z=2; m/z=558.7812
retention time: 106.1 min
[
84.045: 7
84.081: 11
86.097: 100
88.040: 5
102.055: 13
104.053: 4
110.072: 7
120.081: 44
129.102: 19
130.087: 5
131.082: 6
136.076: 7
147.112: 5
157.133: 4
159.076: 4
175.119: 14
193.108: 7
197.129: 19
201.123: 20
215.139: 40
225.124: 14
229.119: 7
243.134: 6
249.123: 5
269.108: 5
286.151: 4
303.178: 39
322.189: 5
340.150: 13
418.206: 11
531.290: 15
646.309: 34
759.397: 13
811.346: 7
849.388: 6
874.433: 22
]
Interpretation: ELDLDLDQR (prob. 0.99)
PTMs: none | Formula: C46H77N13O19 | Calculated mass: 1115.5459 Da | Intensity explained: 69% | Backbone bonds with an ion: 7 of 8 | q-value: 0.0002 | Observed mass: 1115.548 Da
Explained peaks: 84.05 [Imm-E-18], 86.10 [Imm-L/I], 88.04 [Imm-D], 102.06 [a1], 175.12 [y1], 201.12 [internal LD-28], 215.14 [a2], 225.12 [b2-18], 229.12 [internal LD], 243.13 [b2], 286.15 [y2-17], 303.18 [y2], 340.15 [b3-18], 418.21 [y3], 531.29 [y4], 646.31 [y5], 759.40 [y6], 874.43 [y7]

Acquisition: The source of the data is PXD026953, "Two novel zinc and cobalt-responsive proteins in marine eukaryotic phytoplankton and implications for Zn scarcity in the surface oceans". Experimental condition: organism: Thalassiosira pseudonana; strain: CCMP1335; material: whole cells; treatment: zinc added (no cobalt); time: log phase; medium: EDTA-buffered trace metal seawater medium. Digest: trypsin. The instrument in this experiment was Q Exactive.